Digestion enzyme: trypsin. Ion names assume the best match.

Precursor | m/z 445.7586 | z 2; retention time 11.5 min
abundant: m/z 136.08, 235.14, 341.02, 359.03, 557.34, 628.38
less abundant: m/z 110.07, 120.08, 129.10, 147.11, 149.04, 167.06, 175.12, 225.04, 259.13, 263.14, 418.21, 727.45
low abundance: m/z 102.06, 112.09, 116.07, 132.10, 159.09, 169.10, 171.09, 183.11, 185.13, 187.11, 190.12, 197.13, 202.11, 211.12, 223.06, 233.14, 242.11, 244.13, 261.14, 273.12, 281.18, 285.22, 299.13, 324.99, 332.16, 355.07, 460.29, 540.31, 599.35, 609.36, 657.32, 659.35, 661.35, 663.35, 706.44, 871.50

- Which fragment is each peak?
  175.12  y1+ +R
460.29  y4+ +TAL
557.34  y5+ +P
628.38  y6+ +A
727.45  y7+ +V
263.14  b2+ +YV
540.31  y5-NH3+
235.14  a2+
112.09  Imm-R-NH3
136.08  Imm-Y

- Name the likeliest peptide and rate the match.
  YVAPTALR
Confidence: 99%

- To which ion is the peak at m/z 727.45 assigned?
  m/z: 727.45 | Ion: y7+ | Description: the last 7 residues (VAPTALR), charge 1+